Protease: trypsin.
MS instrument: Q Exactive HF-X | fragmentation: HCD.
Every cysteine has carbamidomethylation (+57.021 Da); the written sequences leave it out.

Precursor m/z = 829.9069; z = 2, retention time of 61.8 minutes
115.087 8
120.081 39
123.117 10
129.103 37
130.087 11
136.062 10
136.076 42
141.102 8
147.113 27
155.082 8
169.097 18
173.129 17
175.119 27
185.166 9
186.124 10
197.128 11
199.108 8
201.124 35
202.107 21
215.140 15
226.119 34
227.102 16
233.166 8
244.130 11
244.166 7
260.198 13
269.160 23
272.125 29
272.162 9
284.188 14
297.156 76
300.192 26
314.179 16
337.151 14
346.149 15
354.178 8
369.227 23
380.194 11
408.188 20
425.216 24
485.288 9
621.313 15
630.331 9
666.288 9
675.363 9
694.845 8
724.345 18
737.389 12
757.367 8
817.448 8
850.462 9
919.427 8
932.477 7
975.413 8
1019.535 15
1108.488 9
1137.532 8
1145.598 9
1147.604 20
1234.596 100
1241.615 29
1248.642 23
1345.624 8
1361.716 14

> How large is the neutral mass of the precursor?
Multiplying (m/z − 1.00728) by 2 gives a neutral mass of 1657.799 Da.

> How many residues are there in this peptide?
Number of residues: 17.

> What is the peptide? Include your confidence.
AGPAQPGDDLGSGFELK - 99%

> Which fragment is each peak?
* 1234.596 = y12
* 297.156 = b4
* 120.081 = F immonium
* 129.103 = y1-H2O
* 226.119 = b3
* 147.113 = y1
* 425.216 = b5
* 269.160 = a4
* 408.188 = b5-NH3
* 260.198 = y2
* 737.389 = y7
* 130.087 = y1-NH3
* 850.462 = y8
* 354.178 = internal GPAQ
* 757.367 = y15-NH3++
* 1345.624 = y13-NH3
* 1137.532 = y11